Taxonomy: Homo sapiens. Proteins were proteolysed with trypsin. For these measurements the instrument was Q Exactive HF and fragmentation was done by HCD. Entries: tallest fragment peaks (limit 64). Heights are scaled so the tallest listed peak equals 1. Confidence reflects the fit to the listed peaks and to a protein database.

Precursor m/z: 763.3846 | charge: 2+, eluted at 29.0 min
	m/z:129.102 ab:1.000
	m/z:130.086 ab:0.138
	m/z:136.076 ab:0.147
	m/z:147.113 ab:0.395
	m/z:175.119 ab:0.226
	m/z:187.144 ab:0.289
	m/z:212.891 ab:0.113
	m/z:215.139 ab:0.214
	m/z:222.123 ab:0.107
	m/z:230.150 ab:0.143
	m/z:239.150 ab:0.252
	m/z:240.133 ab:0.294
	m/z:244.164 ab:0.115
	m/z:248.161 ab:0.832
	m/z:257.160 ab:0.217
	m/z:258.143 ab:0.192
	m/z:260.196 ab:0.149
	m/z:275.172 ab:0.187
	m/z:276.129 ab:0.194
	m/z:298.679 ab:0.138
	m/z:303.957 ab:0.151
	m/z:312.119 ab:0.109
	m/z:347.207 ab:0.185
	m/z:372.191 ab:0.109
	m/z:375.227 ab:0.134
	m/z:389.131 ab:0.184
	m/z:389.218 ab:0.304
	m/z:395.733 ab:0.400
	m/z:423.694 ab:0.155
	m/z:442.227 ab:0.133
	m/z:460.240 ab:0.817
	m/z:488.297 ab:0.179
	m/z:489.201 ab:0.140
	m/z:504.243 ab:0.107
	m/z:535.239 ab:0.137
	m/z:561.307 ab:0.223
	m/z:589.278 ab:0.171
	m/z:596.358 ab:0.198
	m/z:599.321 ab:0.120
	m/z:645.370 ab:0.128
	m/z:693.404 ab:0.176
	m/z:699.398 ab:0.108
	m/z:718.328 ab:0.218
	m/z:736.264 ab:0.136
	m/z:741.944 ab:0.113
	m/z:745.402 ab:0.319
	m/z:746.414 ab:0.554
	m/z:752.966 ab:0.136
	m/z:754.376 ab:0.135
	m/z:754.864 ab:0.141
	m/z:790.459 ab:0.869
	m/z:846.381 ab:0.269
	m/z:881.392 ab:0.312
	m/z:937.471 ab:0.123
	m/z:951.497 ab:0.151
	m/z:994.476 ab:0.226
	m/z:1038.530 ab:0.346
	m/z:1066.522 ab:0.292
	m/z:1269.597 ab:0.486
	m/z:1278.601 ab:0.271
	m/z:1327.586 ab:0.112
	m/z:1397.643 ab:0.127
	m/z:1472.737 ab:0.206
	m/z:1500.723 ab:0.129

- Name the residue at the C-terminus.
  K = lysine.

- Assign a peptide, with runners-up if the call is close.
  KQFQLYEEPDTK (0.99)

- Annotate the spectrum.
  * 129.102 = y1-H2O
* 248.161 = y2
* 460.240 = y4
* 1269.597 = y10
* 147.113 = y1
* 1038.530 = a8
* 881.392 = y7
* 389.218 = internal FQL
* 240.133 = b2-NH3
* 1066.522 = b8
* 1278.601 = b10
* 239.150 = b2-H2O
* 994.476 = y8
* 718.328 = y6
* 257.160 = b2
* 589.278 = y5
* 136.076 = Imm-Y
* 230.150 = y2-H2O
* 754.864 = prec-NH3++
* 130.086 = y1-NH3
* 535.239 = internal LYEE
* 754.376 = prec-H2O++
* 442.227 = y4-H2O
* 645.370 = b5
* 1397.643 = y11
* 937.471 = b7

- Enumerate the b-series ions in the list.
  b2, b5, b7, b8 and b10.

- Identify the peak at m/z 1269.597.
  m/z: 1269.597 | Ion: y10 | Description: the last 10 residues (FQLYEEPDTK), charge 1+

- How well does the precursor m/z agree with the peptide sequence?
  The error is +5.6 ppm, given a calculated m/z of 763.3803.